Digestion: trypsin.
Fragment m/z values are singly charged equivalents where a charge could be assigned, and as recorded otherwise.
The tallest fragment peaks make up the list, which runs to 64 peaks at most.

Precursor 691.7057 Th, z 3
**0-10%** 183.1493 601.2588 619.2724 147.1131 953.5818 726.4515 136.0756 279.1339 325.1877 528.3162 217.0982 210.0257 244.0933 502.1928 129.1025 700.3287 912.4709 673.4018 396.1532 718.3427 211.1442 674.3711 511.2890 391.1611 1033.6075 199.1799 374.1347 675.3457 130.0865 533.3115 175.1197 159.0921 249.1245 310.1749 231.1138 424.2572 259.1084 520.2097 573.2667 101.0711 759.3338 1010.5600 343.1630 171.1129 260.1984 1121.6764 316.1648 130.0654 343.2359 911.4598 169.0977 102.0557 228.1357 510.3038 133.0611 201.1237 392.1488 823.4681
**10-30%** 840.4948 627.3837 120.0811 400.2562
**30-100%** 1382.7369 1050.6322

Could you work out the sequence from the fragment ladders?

Neutral mass 2072.095 Da (precursor m/z 691.7057, 3+).

With water plus a proton (19.018) as the starting point, the y ladder from the C-terminus reads:
y1 147.1131: +128.0953 = K
y3 343.2359: +196.1228 = a gap that may be P + V (this step gives no order)
y4 400.2562: +57.0203 = G
y5 528.3162: +128.0600 = Q
y6 627.3837: +99.0675 = V
y7 726.4515: +99.0678 = V
y8 840.4948: +114.0433 = N
y9 953.5818: +113.0870 = L/I
y10 1050.6322: +97.0504 = P
y11 1121.6764: +71.0442 = A
Between the last y ion and the whole peptide (MH+): 951.43 = an unread stretch

b ions read from the N-terminal end; the starting point is a proton (1.007):
b? 392.1488: +391.1415 = an unread stretch
b? 520.2097: +128.0609 = Q
b? 619.2724: +99.0627 = V
b? 718.3427: +99.0703 = V

From b 718.3427, y 1121.6764 and the neutral mass: 234.09 = a gap that may be A + Y, or F + S (this step gives no order)

Partial sequence: [391.1415]QVV[234.09]APLNVVQG[196.1228]K. L stands for leucine or isoleucine, which have the same mass.

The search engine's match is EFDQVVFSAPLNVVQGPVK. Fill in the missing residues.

391.1415: EFD, 391.138 by calculation
234.09: FS, 234.100 by calculation
196.1228: PV, 196.121 by calculation
Its calculated mass is 2072.094 Da, and the precursor gives 2072.095.

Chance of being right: 0.99
Fragment ions:
- 147.1131: y1
- 343.2359: y3
- 400.2562: y4
- 528.3162: y5
- 627.3837: y6
- 726.4515: y7
- 840.4948: y8
- 953.5818: y9
- 1050.6322: y10
- 1121.6764: y11
- 392.1488: b3
- 520.2097: b4
- 619.2724: b5
- 718.3427: b6
- 129.1025: y1-H2O
- 130.0865: y1-NH3
- 511.2890: y5-NH3
- 823.4681: y8-NH3
- 1033.6075: y10-NH3
- 259.1084: b2-H2O
- 374.1347: b3-H2O
- 502.1928: b4-H2O
- 601.2588: b5-H2O
- 700.3287: b6-H2O
- 102.0557: a1
- 249.1245: a2
- 169.0977: int(AP)
- 183.1493: int(PL-CO)
- 211.1442: int(PL)
- 228.1357: int(QV)
- 244.0933: int(DQ)
- 325.1877: int(PLN)
- 343.1630: int(DQV)
- 391.1611: int(FDQ)
- 424.2572: int(PLNV)
- 101.0711: Q immonium
- 120.0811: F immonium